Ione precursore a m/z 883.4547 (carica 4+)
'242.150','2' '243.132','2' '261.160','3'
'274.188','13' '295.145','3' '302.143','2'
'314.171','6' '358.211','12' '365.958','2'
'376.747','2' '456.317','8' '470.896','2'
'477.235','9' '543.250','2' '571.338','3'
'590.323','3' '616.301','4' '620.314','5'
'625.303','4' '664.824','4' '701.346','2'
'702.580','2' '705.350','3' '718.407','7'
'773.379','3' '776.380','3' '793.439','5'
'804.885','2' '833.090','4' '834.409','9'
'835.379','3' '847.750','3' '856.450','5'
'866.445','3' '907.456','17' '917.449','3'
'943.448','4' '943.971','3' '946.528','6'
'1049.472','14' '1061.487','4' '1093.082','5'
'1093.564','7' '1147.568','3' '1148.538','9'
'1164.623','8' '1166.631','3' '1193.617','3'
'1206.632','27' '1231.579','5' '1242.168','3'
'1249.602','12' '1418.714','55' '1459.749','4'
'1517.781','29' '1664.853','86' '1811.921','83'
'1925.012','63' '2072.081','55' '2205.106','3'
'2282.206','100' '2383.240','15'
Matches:
1. LAEYLDESQVTPLFLFFVPDALNDRHPEVR	0.99
Mods: none
Molecular formula: C163H244N40O48
Calculated monoisotopic mass: 3529.7882 Da
Mass error: +0.4 ppm
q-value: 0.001
Protein's organism: Danio rerio
Precursor neutral mass: 3529.790 Da
Residues the ladder does not order: L1-E3, E7-Q9, P19-D20, A21-D24, R25-E28, V29-R30
Explained peaks: LF internal 261.16 | y2 274.19 | FF internal 295.15 | b3 314.17 | PLF internal 358.21 | b4 477.24 | b5 590.32 | y5-NH3 620.31 | y12-NH3²⁺ 701.35 | b6 705.35 | y6 793.44 | b9 1049.47 | y18²⁺ 1093.08 | b10 1148.54 | y10 1206.63 | b11-H2O 1231.58 | b11 1249.60 | y12 1418.71 | b13 1459.75 | y13 1517.78 | y14 1664.85 | y15 1811.92 | y16 1925.01 | y17 2072.08 | y19 2282.21 | y20 2383.24

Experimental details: Taxon: Danio rerio. The study asks how Notch signaling affects bone regeneration after mandibular injury in zebrafish, using pharmacological Notch inhibition and conditional transgenic Notch stimulation. Proteomics of the regenerating mandible tissue was used to examine how Notch shapes the metabolic landscape of the callus. The sample: material: regenerating mandible tissue. Protein digestion was performed with trypsin. The instrument used was Q Exactive HF. The software merged each recognised isotope cluster into one peak at charge 1.